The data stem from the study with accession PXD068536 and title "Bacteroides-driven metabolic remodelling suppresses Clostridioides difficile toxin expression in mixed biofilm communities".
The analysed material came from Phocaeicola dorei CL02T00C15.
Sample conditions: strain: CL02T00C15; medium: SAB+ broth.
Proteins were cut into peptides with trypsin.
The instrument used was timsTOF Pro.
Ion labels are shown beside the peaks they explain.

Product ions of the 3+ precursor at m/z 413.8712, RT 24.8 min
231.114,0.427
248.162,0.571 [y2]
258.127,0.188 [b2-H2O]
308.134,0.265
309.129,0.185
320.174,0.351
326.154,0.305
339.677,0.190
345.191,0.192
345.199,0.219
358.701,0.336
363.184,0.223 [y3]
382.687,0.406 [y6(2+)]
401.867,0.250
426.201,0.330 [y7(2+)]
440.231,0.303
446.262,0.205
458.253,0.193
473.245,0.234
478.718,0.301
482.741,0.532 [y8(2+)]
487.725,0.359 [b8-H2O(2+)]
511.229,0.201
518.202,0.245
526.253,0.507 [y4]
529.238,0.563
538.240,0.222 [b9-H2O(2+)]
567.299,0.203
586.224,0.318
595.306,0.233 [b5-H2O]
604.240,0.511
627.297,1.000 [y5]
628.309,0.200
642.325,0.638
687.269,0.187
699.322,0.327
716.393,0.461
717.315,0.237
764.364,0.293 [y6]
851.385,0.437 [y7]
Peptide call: QFISHTYDTK, probability 99%
Monoisotopic mass: 1238.5932 Da
Precursor error: -1.1 ppm
Matched intensity: 40%
Bonds covered: 7 of 9
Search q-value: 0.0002
Order not shown by the fragments: Q1-F2, T9-K10